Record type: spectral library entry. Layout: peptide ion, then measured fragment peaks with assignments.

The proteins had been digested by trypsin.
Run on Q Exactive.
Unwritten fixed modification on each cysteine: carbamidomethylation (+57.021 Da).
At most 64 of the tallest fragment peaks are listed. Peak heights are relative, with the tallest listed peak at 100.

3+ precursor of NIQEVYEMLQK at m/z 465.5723
136.076[100] "imm. Y"
200.140[32] "a2"
120.081[28]
258.144[25] "y2-NH3"
258.108[21] "internal QE"
129.103[19] "y1-H2O"
485.237[18] "b4"
101.070[18]
293.113[15] "internal YE"
102.055[15] "imm. E"
519.297[14] "y4"
257.160[13] "y2-H2O"
242.151[13] "internal IQ"
147.113[12] "y1"
648.337[11] "y5"
275.172[11] "y2"
233.165[10]
356.195[10] "b3"
228.135[9] "b2"
119.049[8]
130.087[8] "y1-NH3"
388.255[8] "y3"
240.134[8]
261.090[7] "internal EM"
357.178[7] "internal QEV"
104.053[7] "imm. M"
155.118[7]
239.150[7]
672.429[6]
241.081[6]
339.166[6] "b3-NH3"
424.153[6] "internal YEM"
183.113[6]
217.137[5]
811.400[5] "y6"
284.196[5]
265.118[5] "internal YE-CO"
131.118[4]
381.176[4]
167.082[4]
240.098[3] "internal QE-H2O"
459.221[3]
233.096[3] "internal EM-CO"
631.321[3] "y5-NH3"
443.781[3]
141.102[3]
276.155[3]
185.092[3]
252.133[3]
373.192[2] "internal MLQ"
225.124[2]
353.219[2]
399.185[2]
175.119[2]
1140.896[2]
1393.505[2]
195.077[2]
630.332[2] "y5-H2O"
559.343[2]
259.122[2]
1012.780[2]
155.081[2]
537.244[2]
397.282[2]
Est. probability: 99%

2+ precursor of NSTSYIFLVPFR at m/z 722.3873
778.462[100] "y6"
419.240[61] "y3"
891.547[59] "y7"
1141.627[45]
402.214[38] "y3-NH3"
1054.598[35] "y8"
136.076[29] "imm. Y"
631.389[27] "y5"
518.310[27] "y4"
175.119[26] "y1"
202.082[25] "b2"
174.087[16] "a2"
1242.685[14] "y10"
171.076[14]
442.595[12]
261.158[11] "internal IF"
217.134[10] "internal PF-CO"
157.060[9]
285.119[9] "b3-H2O"
334.140[8]
233.164[8] "internal IF-CO"
1065.990[8]
703.377[7]
354.141[6]
790.695[6]
825.861[6]
779.592[6]
893.541[6]
115.050[6]
621.296[5]
258.110[5]
120.081[5] "imm. F"
564.622[5]
249.161[5]
251.102[5] "internal SY"
305.158[5] "y2-NH3"
158.094[4] "y1-NH3"
166.861[4]
251.696[4]
149.252[4]
245.128[4] "internal PF"
105.472[4]
Est. probability: 99%

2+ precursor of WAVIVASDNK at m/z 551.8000
258.124[100] "b2"
317.175[90]
130.065[61]
230.130[54] "a2"
261.156[46] "y2"
129.103[43] "y1-H2O"
158.097[38]
170.060[38]
463.215[34] "y4"
241.097[29]
633.317[28] "y6"
534.251[28] "y5"
175.118[24]
357.192[21] "b3"
132.080[20]
185.165[19]
213.102[19]
213.159[18]
746.395[15]
120.081[15]
110.072[14]
284.197[11] "internal AVI"
184.112[11]
136.076[10]
171.112[9]
226.119[9]
183.150[9]
916.522[9]
147.113[8] "y1"
845.487[8]
442.629[8]
719.555[8]
747.413[8]
101.071[7]
160.095[7]
438.166[7]
102.055[6]
787.262[6]
560.445[6]
409.207[6]
130.794[5]
336.802[5]
213.178[5]
244.127[5] "y2-NH3"
369.145[5]
289.468[5]
311.134[5]
371.783[5]
130.087[5] "y1-NH3"
Est. probability: 99%

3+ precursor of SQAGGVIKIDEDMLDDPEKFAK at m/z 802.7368
129.103[100] "y1-H2O"
136.076[94]
216.098[71] "b2"
719.411[68] "y6"
105.067[67]
120.082[59] "imm. F"
193.098[47]
294.182[29]
147.113[27] "y1"
181.061[27]
859.379[26]
227.103[22]
285.157[20] "internal AGGV"
1054.606[20]
199.072[19] "b2-NH3"
217.082[19]
514.269[19]
355.199[18] "internal PEK"
629.291[18]
949.458[18] "y8"
257.161[17]
400.230[17]
102.056[15] "imm. E"
242.187[15]
365.219[14] "y3"
130.087[14] "y1-NH3"
245.075[13]
853.371[13]
627.278[13]
493.314[13] "y4"
199.108[13]
898.518[11]
573.305[11] "internal PEKFA"
214.119[11] "internal GGV"
834.436[11] "y7"
171.077[11]
287.136[11] "b3"
104.053[10] "imm. M"
207.113[10]
175.119[10]
1093.486[10]
164.034[9]
758.339[9]
342.130[9] "internal DPE"
966.456[8]
360.209[8] "y6 2+"
213.087[8]
642.361[7]
240.135[7]
218.151[7] "y2"
188.102[7] "a2"
228.135[7]
292.166[6]
340.188[6]
1006.446[6]
1062.555[6] "y9"
221.092[5]
1472.693[5]
897.518[5]
1131.531[5]
1213.608[5] "b12"
1553.660[5]
999.605[5]
274.103[5]
Est. probability: 99%